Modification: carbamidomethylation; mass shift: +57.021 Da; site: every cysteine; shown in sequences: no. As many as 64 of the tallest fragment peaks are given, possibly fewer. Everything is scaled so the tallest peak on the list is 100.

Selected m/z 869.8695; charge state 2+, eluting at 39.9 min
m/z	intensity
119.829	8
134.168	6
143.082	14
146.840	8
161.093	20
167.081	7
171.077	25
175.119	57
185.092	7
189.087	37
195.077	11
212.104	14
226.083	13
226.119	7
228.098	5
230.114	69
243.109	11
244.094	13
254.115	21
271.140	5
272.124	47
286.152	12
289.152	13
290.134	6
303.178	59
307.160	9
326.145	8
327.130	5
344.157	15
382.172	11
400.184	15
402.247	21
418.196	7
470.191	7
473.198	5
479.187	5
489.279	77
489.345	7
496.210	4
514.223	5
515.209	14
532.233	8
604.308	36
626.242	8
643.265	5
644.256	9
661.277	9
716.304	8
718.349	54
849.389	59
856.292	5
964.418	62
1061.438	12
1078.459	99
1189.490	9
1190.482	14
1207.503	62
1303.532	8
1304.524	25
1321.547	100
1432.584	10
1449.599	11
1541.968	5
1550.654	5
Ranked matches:
- STTQNENDMNDSVQR | 99%
Mods: none | Monoisotopic mass: 1737.7224 Da | Matched intensity: 87% | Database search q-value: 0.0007 | Organism: Leishmania tarentolae | Observed mass: 1737.724 Da | Termini: one end was not made by the enzyme | Order taken from the database: S1-T2
Assigned peaks: {"y1": 175.119, "y2": 303.178, "y3": 402.247, "y4": 489.279, "y5": 604.308, "y6": 718.349, "y7": 849.389, "y8": 964.418, "y9": 1078.459, "y10": 1207.503, "y11": 1321.547, "y12": 1449.599, "y13": 1550.654, "b2": 189.087, "b3": 290.134, "b4": 418.196, "b5": 532.233, "b6": 661.277, "y2-NH3": 286.152, "y9-NH3": 1061.438, "y10-H2O": 1189.490, "y10-NH3": 1190.482, "y11-H2O": 1303.532, "y11-NH3": 1304.524, "y12-NH3": 1432.584, "y12-H2O++": 716.304, "b2-H2O": 171.077, "b3-H2O": 272.124, "b4-H2O": 400.184, "b5-H2O": 514.223, "b5-NH3": 515.209, "b6-H2O": 643.265, "b6-NH3": 644.256, "a2": 161.093, "int TQ-H2O": 212.104, "int NE-H2O": 226.083, "int TQ": 230.114, "int QN": 243.109, "int NE": 244.094, "int TQN-H2O": 326.145, "int TQN": 344.157, "int TQNE": 473.198}

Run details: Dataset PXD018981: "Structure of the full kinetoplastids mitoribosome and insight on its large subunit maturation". The study's record names Leishmania tarentolae and Trypanosoma cruzi cruzi. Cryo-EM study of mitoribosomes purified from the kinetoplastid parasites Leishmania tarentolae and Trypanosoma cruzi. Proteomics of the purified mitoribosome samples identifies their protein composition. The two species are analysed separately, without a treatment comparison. Proteolysis was carried out with trypsin. Run on Q Exactive, fragmented with HCD.